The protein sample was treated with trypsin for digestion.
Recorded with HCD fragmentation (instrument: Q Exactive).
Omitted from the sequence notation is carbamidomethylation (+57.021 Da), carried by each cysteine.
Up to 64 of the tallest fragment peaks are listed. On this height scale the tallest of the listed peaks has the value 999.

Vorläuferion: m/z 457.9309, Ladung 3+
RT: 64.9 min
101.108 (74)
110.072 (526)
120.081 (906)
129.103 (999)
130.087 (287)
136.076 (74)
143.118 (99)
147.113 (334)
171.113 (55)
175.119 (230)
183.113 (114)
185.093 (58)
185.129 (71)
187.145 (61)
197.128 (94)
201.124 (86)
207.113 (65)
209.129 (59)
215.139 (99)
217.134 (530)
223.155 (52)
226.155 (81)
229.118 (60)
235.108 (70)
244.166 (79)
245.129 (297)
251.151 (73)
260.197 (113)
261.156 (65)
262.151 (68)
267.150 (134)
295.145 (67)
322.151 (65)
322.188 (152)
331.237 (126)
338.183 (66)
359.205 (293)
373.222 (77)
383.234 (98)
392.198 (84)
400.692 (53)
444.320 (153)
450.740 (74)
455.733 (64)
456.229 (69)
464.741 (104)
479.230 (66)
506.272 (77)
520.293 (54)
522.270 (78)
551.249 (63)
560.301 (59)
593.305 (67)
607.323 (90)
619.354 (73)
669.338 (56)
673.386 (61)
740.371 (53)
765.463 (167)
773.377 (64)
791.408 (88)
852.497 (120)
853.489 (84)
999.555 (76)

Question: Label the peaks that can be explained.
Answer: 101.11 a1, 110.07 immonium H, 120.08 immonium F, 129.10 y1-H2O, 130.09 y1-NH3, 147.11 y1, 185.09 SP internal, 185.13 IA internal, 207.11 FS-CO internal, 209.13 b2-NH3, 217.13 PF-CO internal, 223.16 HI-CO internal, 226.16 b2, 235.11 FS internal, 245.13 PF internal, 251.15 HI internal, 260.20 y2, 267.15 FF-CO internal, 295.15 FF internal, 322.15 PSH internal, 322.19 HIA internal, 331.24 y3, 338.18 SHI internal, 373.22 b3, 383.23 y7 2+, 392.20 PFF internal, 444.32 y4, 455.73 b8-H2O 2+, 456.23 b8-NH3 2+, 464.74 b8 2+, 479.23 PFFS internal, 506.27 PSHIA internal, 520.29 b4, 607.32 b5, 619.35 PSHIAL internal, 765.46 y7, 791.41 b7, 852.50 y8, 999.56 y9

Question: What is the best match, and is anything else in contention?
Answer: KPFFSPSHIALK
ID confidence: 99%

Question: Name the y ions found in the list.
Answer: y1, y2, y3, y4, y7, y8 and y9.